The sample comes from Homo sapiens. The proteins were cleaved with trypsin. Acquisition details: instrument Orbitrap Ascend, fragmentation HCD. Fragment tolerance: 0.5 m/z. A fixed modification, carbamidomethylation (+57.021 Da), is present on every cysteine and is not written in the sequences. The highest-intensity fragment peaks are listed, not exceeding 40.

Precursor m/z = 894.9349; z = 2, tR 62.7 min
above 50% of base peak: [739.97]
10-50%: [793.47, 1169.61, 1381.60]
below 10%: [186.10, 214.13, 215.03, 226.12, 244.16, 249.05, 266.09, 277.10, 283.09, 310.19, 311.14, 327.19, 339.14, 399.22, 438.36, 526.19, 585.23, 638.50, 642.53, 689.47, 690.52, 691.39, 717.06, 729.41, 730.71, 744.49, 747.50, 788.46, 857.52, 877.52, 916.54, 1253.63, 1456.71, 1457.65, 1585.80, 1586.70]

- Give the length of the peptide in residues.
  It contains 15 residues.

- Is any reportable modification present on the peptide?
  Yes, the peptide has a heavy SILAC label on R15.

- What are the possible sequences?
  FYPPDPSQLTEDITR(+10) 0.99

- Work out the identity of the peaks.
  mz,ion
399.22,y3
744.49,y6
857.52,y7
1169.61,y10
585.23,y10 2+
1381.60,y12
691.39,y12 2+
739.97,y13 2+
283.09,a2
689.47,a6

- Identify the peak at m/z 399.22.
  The identity of the m/z 399.22 peak is y3: the last 3 residues (ITR), charge 1+.